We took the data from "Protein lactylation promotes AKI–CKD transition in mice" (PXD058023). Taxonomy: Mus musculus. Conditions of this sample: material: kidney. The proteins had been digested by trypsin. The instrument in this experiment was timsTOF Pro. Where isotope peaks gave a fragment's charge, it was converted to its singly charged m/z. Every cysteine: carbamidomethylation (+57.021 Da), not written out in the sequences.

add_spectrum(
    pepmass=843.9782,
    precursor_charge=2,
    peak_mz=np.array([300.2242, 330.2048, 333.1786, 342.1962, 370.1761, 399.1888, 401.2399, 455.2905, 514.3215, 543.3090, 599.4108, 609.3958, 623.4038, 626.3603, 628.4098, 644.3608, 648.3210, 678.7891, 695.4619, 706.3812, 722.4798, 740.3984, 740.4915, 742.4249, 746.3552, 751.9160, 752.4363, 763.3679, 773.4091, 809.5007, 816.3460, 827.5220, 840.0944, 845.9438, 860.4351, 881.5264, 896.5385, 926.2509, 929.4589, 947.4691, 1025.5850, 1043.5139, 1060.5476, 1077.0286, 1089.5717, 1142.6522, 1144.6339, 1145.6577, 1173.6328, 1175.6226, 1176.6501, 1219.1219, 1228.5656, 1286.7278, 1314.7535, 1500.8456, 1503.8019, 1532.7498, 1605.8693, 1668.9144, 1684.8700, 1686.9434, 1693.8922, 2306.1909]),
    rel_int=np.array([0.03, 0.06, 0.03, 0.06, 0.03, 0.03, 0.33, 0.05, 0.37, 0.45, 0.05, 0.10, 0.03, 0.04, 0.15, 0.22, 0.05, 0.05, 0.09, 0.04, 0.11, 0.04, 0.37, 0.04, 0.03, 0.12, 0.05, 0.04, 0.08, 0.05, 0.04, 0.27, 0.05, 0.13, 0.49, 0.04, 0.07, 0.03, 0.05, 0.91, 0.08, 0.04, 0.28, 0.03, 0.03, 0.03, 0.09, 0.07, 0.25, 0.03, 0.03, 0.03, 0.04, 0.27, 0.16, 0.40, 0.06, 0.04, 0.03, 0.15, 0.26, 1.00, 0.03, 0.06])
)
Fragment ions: 333.1786 [y3+ +EGK] | 543.3090 [y5+ +PI] | 644.3608 [y6+ +T] | 773.4091 [y7+ +E] | 860.4351 [y8+ +S] | 947.4691 [y9+ +S] | 1060.5476 [y10+ +L] | 1173.6328 [y11+ +L] | 1286.7278 [y12+ +L] | 1500.8456 [y13+ +K(+86.04)] | 401.2399 [b3+ +SVK(+86.04)] | 514.3215 [b4+ +L] | 740.4915 [b6+ +LL] | 827.5220 [b7+ +S] | 1144.6339 [b10+ +SET] | 742.4249 [b13++ +PIE] | 626.3603 [y6-H2O+] | 929.4589 [y9-H2O+] | 1043.5139 [y10-NH3+] | 609.3958 [b5-H2O+] | 722.4798 [b6-H2O+] | 809.5007 [b7-H2O+] | 896.5385 [b8-H2O+] | 1025.5850 [b9-H2O+] | 1686.9434 [p+]
Possible sequences: {"SVK(+86.04)LLLSSETPIEGK": 0.90}
Modifications: hydroxyisobutyrylation on K3
Molecular formula: C75H131N17O26
Calculated monoisotopic mass: 1685.9451 Da
Intensity explained: 73%
Bond coverage: 11 of 14
Organism: Mus musculus
Measured neutral mass: 1685.942 Da
Order not fixed by the main ion series: S1-V2, P11-I12, G14-K15